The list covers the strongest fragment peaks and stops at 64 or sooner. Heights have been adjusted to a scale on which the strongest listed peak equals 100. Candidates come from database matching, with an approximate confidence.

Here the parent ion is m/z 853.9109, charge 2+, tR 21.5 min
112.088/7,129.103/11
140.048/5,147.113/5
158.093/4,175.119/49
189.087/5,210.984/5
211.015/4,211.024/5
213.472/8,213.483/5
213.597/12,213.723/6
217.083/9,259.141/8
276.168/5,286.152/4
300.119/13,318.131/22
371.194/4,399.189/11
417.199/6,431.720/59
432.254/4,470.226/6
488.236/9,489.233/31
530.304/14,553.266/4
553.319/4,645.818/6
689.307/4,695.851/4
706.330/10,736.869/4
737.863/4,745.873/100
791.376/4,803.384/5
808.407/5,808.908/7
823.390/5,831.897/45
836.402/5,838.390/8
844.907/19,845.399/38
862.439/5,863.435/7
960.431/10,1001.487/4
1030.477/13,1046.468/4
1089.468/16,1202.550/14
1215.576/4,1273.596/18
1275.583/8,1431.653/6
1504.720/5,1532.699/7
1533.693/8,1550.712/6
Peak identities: 112.088 imm(R-17); 158.093 y1-17; 175.119 y1; 189.087 a2; 217.083 b2; 259.141 y2-17; 276.168 y2; 300.119 b3-18; 318.131 b3; 399.189 b4-18; 417.199 b4; 431.720 y7^2; 432.254 y4; 470.226 b5-18; 488.236 b5; 489.233 y8^2; 645.818 y11^2; 689.307 y6-17; 706.330 y6; 736.869 y13-18^2; 745.873 y13^2; 803.384 y14^2; 844.907 p-18^2; 845.399 b8; 862.439 y7; 960.431 y8-17; 1001.487 b9; 1089.468 y9-17; 1202.550 y10-17; 1273.596 y11-17; 1275.583 b11; 1431.653 b13; 1532.699 b14; 1533.693 b14 13C
Peptide matches:
1. TDTVALEDRNC(cam)GVTR: 99%
PTMs: carbamidomethylation on C11 | Mass error: +1.1 ppm | Bonds covered: 11 of 14 | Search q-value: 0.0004 | Source protein: ZP domain-containing protein-like (LOC116286477, A0A6P8H8V9) | Neutral mass: 1705.807 Da | Residues whose order the peaks leave open: L6-E7, N10-C11, G12-V13

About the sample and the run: Source species: Actinia fragacea. Sample conditions: extract: SDT buffer protein extract, trypsin digest. The protein sample was treated with trypsin for digestion. Data were collected with HCD fragmentation on Q Exactive HF.